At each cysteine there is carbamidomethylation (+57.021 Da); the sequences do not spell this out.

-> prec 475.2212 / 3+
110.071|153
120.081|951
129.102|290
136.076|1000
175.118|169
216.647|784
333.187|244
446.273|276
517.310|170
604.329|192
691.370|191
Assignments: 175.12 is y1 +R; 333.19 is y3 +AS; 446.27 is y4 +L; 517.31 is y5 +A; 691.37 is y7 +SS; 120.08 is imm F; 136.08 is imm Y
What it could be:
* YYGDSFSSALASR, very likely, 90%
Molecular formula: C63H90N16O22; Explained intensity: 68%; Backbone bonds with an ion: 5 of 12; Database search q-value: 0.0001; From protein: Foldase protein PrsA (prsA, Q8CVC6); Residues: 90-102; Protein's organism: Streptococcus mutans; Precursor neutral mass: 1422.642 Da; Order not shown by the fragments: Y1-F6, A11-S12

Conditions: Material from Streptococcus mutans serotype C was analysed. Streptococcus mutans wild type and deletion mutants of sortase A and the 4'-phosphopantetheinyl transferase Sfp were compared. These runs are the proteomes of cytoplasmic membrane preparations from each strain. The design tests how the gene deletions change the membrane proteome. Sample conditions: material: cytoplasmic membrane; medium: Terleckyj defined medium; genotype: sfp deletion. The peptides come from proteins digested with trypsin. Tandem mass spectra were obtained on Q Exactive HF.